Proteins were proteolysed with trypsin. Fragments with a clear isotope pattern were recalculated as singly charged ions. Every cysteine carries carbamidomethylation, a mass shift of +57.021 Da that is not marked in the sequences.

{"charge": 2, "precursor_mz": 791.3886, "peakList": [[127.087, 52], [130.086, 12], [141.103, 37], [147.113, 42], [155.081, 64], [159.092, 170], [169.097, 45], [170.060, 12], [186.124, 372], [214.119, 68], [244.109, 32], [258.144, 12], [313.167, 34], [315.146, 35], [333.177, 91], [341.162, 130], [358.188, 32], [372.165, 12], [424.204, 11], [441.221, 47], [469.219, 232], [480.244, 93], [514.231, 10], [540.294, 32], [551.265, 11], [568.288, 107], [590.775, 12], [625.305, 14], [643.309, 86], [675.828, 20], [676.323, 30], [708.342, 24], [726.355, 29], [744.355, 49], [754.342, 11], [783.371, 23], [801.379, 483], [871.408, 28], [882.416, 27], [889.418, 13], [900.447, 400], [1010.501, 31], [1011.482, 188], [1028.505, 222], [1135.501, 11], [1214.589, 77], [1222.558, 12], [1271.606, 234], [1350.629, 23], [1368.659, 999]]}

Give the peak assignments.
y1 +K	147.113
y3 +GE	333.177
y4 +F	480.244
y5 +Y	643.309
y6 +T	744.355
y7 +G	801.379
y8 +V	900.447
y9 +Q	1028.505
y10 +W	1214.589
y11 +G	1271.606
y12 +P	1368.659
b2 +NV	214.119
y1-NH3	130.086
y2-H2O	258.144
y5-H2O	625.305
y7-H2O	783.371
y9-H2O	1010.501
y9-NH3	1011.482
y12-H2O^2	675.828
y12-NH3^2	676.323
a2	186.124
int(PG-CO)	127.087
int(PG)	155.081
int(GW)	244.109
int(WQ)	315.146
int(PGW)	341.162
int(GWQ)	372.165
int(PGWQ)	469.219
int(PGWQV)	568.288
imm(W)	159.092

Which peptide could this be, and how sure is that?
- NVPGWQVGTYFGEK	confident

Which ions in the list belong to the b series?
b2.

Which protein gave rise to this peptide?
NADH dehydrogenase [ubiquinone] 1 alpha subcomplex subunit 13 (LOC113493846, A0A7E5VHF0, Trichoplusia ni), residues 103 to 116.